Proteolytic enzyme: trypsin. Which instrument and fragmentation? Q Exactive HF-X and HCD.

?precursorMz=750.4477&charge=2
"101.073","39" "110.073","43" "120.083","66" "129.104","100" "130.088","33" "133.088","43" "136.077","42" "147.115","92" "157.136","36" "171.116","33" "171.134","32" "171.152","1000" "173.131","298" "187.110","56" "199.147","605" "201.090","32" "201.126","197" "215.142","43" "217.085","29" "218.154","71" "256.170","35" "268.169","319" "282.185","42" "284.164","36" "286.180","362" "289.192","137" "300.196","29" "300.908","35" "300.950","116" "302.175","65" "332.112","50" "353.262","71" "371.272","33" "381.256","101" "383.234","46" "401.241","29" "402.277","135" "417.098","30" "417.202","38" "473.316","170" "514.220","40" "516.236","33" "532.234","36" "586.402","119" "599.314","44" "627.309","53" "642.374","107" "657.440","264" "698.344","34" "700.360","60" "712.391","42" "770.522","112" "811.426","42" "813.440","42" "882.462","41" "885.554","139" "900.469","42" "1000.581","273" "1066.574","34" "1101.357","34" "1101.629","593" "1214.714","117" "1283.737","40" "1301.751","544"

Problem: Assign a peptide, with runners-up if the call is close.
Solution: {"VVSLTDDIALALAAK": 0.99}

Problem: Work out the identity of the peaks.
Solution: a2 = 171.15, b2 = 199.15, y11 = 1101.63, y13 = 1301.75, b3 = 286.18, b3-18 = 268.17, y10 = 1000.58, y7 = 657.44, y2-17 = 201.13, y5 = 473.32, y9 = 885.55, y3 = 289.19, y4 = 402.28, y6 = 586.40, y12 = 1214.71, y8 = 770.52, y13-18(2+) = 642.37, b4-18 = 381.26, y1-18 = 129.10, y1 = 147.12, y2 = 218.15, int. SLT = 302.18, int. VS = 187.11, int. TDD = 332.11, int. LT = 215.14, int. VSL-18 = 282.19, y13-18 = 1283.74, int. SLTD = 417.20, int. SLT-18 = 284.16, int. ALA = 256.17, y1-17 = 130.09, int. TD = 217.09, int. VSL = 300.20

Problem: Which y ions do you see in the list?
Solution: y1, y2, y3, y4, y5, y6, y7, y8, y9, y10, y11, y12 and y13.

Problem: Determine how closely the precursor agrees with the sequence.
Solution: The error is +13.5 ppm, given a calculated m/z of 750.4376.

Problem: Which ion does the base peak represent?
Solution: The peak at m/z 171.152 is a2: the first 2 residues (VV), charge 1+, minus CO.